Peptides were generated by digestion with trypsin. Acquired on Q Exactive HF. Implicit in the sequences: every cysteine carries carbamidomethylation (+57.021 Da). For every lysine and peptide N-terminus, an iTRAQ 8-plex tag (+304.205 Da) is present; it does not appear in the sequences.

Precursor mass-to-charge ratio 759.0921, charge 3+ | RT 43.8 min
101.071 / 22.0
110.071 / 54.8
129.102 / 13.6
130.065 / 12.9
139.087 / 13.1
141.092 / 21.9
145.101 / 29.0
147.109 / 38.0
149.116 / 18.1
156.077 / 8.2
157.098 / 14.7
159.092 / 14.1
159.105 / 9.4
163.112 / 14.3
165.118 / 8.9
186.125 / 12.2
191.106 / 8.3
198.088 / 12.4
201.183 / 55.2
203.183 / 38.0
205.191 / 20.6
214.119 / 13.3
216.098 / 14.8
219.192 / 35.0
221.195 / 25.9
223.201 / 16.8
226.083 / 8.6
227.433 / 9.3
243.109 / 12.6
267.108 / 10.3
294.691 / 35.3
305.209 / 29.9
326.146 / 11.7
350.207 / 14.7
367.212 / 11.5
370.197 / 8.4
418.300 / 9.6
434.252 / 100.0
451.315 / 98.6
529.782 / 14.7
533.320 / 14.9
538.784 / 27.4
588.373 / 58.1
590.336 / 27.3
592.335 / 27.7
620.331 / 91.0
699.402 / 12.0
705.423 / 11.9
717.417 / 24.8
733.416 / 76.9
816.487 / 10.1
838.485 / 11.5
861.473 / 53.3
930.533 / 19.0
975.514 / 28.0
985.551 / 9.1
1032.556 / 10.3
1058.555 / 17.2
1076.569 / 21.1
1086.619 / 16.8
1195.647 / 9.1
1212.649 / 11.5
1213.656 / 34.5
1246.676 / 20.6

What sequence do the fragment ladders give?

The 3+ precursor ion, m/z 759.0921, has neutral mass 2274.254 Da.

Stepping through the y ions from the C-terminus, beginning from water plus a proton (19.018):
y1 451.315: +432.297 = K(+304.21)
y2 588.373: +137.058 = H
y3 717.417: +129.044 = E
y4 816.487: +99.070 = V
y5 930.533: +114.046 = N
y(n) 1086.619: +156.086 = possibly R, or G + V (order not shown)
Interval from the last y ion to the full peptide (MH+): 1188.64 = an open gap

The b series is read from the N-terminus and starts from a proton (1.007):
b1 434.252: +433.245 = E with the terminal +304.21
b2 620.331: +186.079 = W
b3 733.416: +113.085 = L/I
b4 861.473: +128.057 = Q
b5 975.514: +114.041 = N
b6 1076.569: +101.055 = T
b8 1246.676: +170.107 = possibly A + V, or G + L/I (order not shown)

Given the precursor mass, the b ion at 1076.569 and the y ion at 1086.619 break bonds that are 113.08 apart: L/I
Given the precursor mass, the b ion at 1246.676 and the y ion at 1086.619 break bonds that are 57.03 apart: G
Given the precursor mass, the b ion at 1246.676 and the y ion at 930.533 break bonds that are 99.06 apart: V

The matched peptide is EWIQNTLGVNVEHK, calculated mass 2274.258 Da. The steps do not tell L from I, so the letters chosen there are not shown by the ladders.

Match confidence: 99%
Matched peaks:
- b1, 434.252
- y1, 451.315
- b2, 620.331
- b3, 733.416
- y2, 588.373
- imm(H), 110.071
- b4, 861.473
- y2 2+, 294.691
- whole tag, 305.209
- b5, 975.514
- a2, 592.335
- y3, 717.417
- imm(Q), 101.071
- b6, 1076.569
- b8, 1246.676
- y5, 930.533
- b6-H2O, 1058.555
- y7, 1086.619
- internal NT, 216.098
- y3-H2O 2+, 350.207
- internal GV, 157.098
- imm(W), 159.092
- internal GV-CO, 129.102
- internal VN, 214.119
- internal QN, 243.109
- internal NT-H2O, 198.088
- internal VN-CO, 186.125
- y3-H2O, 699.402
- a3, 705.423
- internal EH, 267.108
- y4, 816.487